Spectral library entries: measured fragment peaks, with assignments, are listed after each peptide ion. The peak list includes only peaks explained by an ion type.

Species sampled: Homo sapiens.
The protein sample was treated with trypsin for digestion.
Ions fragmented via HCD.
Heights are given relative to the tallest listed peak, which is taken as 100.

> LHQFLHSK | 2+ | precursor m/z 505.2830
	101.071 -> 7.05 Q immonium
	110.072 -> 67.77 H immonium
	120.081 -> 26.03 F immonium
	129.102 -> 36.55 y1-H2O
	130.086 -> 15.48 y1-NH3
	147.113 -> 26.03 y1
	216.134 -> 7.90 y2-H2O
	223.155 -> 29.25 a2
	225.098 -> 9.46 internal-HS
	234.145 -> 32.54 y2
	251.150 -> 100.00 b2
	266.125 -> 9.34 internal-HQ
	276.134 -> 6.49 internal-QF
	353.192 -> 11.31 y3-H2O
	371.203 -> 20.76 y3
	379.208 -> 13.72 b3
	388.715 -> 4.41 b6++
	389.218 -> 6.26 internal-QFL
	439.734 -> 16.28 y7-H2O++
	448.740 -> 64.36 y7++
	484.287 -> 7.25 y4
	496.273 -> 6.57 p-H2O++
	509.250 -> 5.76 b4-NH3
	526.280 -> 16.89 b4
	631.355 -> 22.00 y5
	639.360 -> 8.30 b5
	741.401 -> 19.93 y6-H2O
	742.392 -> 26.64 y6-NH3
	759.415 -> 42.11 y6
Match confidence: 0.99

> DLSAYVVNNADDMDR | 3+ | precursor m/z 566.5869
	131.082 -> 3.33 internal-SA-CO
	136.076 -> 51.07 Y immonium
	158.093 -> 4.22 y1-NH3
	159.077 -> 5.76 internal-SA
	175.119 -> 25.93 y1
	201.124 -> 100.00 a2
	207.114 -> 4.72 internal-AY-CO
	214.119 -> 4.49 internal-VN
	229.094 -> 4.57 internal-NN
	229.119 -> 24.69 b2
	235.108 -> 7.52 internal-AY
	235.145 -> 10.37 internal-YV-CO
	263.140 -> 6.59 internal-YV
	290.147 -> 4.48 y2
	298.140 -> 10.53 b3-H2O
	316.151 -> 4.81 b3
	322.140 -> 22.03 internal-SAY
	334.177 -> 3.26 internal-AYV
	369.178 -> 11.32 b4-H2O
	387.188 -> 6.93 b4
	421.185 -> 18.30 y3
	421.211 -> 4.16 internal-SAYV
	536.213 -> 22.75 y4
	550.254 -> 6.28 b5
	631.308 -> 3.80 b6-H2O
	649.322 -> 4.64 b6
	651.242 -> 37.33 y5
	722.279 -> 16.75 y6
	819.299 -> 4.78 y7-NH3
	836.322 -> 14.06 y7
	933.339 -> 11.41 y8-NH3
	950.366 -> 22.35 y8
	1032.409 -> 7.16 y9-NH3
	1049.432 -> 14.79 y9
	1148.506 -> 3.92 y10
Match confidence: 0.99